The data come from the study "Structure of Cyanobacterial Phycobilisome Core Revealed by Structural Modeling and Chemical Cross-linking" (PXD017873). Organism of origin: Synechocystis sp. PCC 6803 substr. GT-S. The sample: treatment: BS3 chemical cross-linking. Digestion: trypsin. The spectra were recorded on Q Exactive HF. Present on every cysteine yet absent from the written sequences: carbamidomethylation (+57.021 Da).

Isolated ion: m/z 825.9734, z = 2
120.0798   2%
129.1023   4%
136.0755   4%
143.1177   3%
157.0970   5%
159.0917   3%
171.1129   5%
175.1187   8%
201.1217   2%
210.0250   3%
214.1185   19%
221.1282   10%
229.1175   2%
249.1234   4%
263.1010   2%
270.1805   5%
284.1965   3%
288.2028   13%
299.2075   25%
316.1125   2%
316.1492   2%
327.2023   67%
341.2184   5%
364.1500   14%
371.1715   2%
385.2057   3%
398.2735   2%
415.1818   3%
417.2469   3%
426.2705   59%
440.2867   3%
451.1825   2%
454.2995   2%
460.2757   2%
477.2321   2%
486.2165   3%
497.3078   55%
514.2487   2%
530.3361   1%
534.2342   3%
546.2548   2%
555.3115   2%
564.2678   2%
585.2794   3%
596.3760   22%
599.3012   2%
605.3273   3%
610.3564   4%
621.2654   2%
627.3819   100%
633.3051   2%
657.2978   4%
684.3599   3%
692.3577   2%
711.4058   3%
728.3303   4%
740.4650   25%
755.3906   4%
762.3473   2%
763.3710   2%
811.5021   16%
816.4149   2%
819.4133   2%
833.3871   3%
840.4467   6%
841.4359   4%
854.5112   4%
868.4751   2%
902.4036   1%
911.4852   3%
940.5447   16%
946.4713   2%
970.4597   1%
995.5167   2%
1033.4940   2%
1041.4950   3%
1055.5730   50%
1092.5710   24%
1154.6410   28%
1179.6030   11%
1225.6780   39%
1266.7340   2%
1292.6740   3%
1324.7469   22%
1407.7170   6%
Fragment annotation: 627.3819 = y5, 327.2023 = b3, 426.2705 = b4, 497.3078 = b5, 1055.5730 = y9, 1225.6780 = y11, 1154.6410 = y10, 299.2075 = a3, 740.4650 = y6, 596.3760 = b6, 1324.7469 = y12, 214.1185 = b2, 811.5021 = y7, 940.5447 = y8, 288.2028 = y2, 175.1187 = y1, 840.4467 = b8, 171.1129 = int. GI, 270.1805 = int. GIV, 157.0970 = b1, 341.2184 = int. GIVA, 129.1023 = a1, 610.3564 = y5-NH3, 911.4852 = b9, 711.4058 = b7, 417.2469 = y3, 385.2057 = int. VAVD, 143.1177 = int. GI-CO, 284.1965 = int. IVA, 415.1818 = int. AVDE, 398.2735 = a4, 316.1125 = int. DEA
Interpretation: [+43.0058]-LGIVAVDEAIPLELR
Probability: 0.90
Elemental formula: C74H127N19O23; Monoisotopic mass: 1649.9352 Da; Mass error: -1.8 ppm; Cleavages seen: 13 of 14; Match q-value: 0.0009; Organism: Synechocystis sp.; Measured neutral mass: 1649.932 Da